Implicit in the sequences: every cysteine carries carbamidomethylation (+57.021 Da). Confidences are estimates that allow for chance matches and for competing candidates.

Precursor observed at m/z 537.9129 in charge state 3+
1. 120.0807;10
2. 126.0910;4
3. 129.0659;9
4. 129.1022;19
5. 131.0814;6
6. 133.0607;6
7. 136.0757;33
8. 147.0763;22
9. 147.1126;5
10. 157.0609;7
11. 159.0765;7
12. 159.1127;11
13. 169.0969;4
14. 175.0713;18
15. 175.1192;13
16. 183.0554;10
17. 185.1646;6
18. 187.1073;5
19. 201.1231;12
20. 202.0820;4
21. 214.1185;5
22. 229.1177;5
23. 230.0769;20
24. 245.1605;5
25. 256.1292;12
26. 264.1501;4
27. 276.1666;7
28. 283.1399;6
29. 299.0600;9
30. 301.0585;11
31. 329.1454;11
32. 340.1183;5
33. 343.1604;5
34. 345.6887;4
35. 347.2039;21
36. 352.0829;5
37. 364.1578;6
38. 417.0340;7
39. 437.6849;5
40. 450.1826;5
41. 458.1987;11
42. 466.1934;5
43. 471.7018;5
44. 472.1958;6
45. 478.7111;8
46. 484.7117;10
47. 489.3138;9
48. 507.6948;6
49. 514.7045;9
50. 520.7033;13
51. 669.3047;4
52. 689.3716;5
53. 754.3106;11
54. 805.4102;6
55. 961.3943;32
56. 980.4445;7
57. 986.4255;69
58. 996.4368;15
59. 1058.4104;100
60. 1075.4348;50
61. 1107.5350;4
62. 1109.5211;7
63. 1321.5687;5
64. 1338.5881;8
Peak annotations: -
Possible peptides: unassigned

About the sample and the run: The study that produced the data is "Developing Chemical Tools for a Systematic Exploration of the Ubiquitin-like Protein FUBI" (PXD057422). The biological source of the sample is Homo sapiens. Sample conditions: strain: HEK293T; material: cell lysate pulldown; extract: neutravidin affinity pulldown. The protease here was trypsin. Recorded on Orbitrap Exploris 480. Where isotope peaks gave a fragment's charge, it was converted to its singly charged m/z.